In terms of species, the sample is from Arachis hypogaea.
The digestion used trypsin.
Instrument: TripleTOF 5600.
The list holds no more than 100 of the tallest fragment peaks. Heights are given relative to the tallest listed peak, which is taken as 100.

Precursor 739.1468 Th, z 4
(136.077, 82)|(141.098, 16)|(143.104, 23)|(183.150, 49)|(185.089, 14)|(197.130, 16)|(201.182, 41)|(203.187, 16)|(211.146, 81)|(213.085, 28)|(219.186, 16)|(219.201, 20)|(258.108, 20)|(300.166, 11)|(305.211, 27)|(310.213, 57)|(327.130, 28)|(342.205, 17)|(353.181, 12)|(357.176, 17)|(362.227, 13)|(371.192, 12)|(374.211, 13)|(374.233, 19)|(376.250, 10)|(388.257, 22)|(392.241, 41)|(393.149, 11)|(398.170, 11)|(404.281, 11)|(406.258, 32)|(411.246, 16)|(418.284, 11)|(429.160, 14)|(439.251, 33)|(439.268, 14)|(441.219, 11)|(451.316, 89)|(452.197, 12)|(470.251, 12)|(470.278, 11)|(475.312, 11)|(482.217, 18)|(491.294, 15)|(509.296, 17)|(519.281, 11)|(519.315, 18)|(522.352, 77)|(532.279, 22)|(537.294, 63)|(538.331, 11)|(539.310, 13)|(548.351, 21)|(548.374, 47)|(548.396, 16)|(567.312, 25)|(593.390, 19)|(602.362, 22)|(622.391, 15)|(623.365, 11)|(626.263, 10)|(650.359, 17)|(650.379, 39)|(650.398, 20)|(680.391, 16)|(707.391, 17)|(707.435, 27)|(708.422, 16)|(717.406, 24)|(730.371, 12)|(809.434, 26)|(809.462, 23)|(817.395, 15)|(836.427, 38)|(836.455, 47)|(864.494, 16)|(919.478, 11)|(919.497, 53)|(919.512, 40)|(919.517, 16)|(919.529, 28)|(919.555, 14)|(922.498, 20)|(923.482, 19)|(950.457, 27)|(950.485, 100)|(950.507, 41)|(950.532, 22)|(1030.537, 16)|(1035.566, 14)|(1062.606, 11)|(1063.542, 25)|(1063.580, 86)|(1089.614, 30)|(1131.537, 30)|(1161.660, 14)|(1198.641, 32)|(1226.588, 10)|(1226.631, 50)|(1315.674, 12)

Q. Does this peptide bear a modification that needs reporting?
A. Yes. Present: an iTRAQ 8-plex tag on the N-terminus and an iTRAQ 8-plex tag on K21.

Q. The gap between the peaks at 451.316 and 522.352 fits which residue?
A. Spacing 71.036 -> alanine (A), residue mass 71.037.

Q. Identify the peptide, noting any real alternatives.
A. (+304.21)-TMLGENLYPLVEQLEPDNAAK(+304.21) - very high

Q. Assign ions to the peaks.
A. 451.32 -> y1, 522.35 -> y2, 593.39 -> y3, 707.44 -> y4, 919.52 -> y6, 1161.66 -> y8, 864.49 -> y13^2, 406.26 -> b1, 537.29 -> b2, 650.38 -> b3, 836.46 -> b5, 950.49 -> b6, 1063.58 -> b7, 1226.63 -> b8, 1030.54 -> y7-H2O, 519.28 -> b2-H2O, 509.30 -> a2, 622.39 -> a3, 922.50 -> a6, 1198.64 -> a8, 310.21 -> PLV internal, 327.13 -> PDN internal, 353.18 -> EQL-H2O internal, 357.18 -> ENL internal, 371.19 -> EQL internal, 439.25 -> PLVE internal, 567.31 -> PLVEQ internal, 680.39 -> PLVEQL internal, 136.08 -> Imm-Y, 305.21 -> intact tag